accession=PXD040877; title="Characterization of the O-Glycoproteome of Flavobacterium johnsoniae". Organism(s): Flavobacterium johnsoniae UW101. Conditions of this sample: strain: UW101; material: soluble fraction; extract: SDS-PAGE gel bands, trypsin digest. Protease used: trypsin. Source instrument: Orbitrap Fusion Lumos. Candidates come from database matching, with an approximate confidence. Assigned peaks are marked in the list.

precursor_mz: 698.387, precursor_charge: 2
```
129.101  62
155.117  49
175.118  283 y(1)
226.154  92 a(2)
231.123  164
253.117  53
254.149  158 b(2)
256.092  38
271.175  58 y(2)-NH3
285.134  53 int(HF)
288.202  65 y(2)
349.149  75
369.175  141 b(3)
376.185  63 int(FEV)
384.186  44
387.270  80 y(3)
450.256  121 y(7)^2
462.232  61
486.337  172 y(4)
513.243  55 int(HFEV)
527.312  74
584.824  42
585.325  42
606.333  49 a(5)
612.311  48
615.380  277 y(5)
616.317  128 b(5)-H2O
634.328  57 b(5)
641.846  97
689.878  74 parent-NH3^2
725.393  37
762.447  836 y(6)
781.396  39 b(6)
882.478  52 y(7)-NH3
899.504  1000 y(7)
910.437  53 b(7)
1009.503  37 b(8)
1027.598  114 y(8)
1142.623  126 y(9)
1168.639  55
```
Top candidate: (+26.02)-INDKHFEVVIR, probability 0.85
Modified residues: an acetaldehyde adduct on the N-terminus
Monoisotopic mass: 1394.7670 Da
Matched intensity: 82%
Bonds covered: 9 of 10
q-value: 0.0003
From protein: DNA-directed RNA polymerase subunit beta' (rpoC, A5FIJ4)
Residues: 1254-1264
Observed mass: 1394.759 Da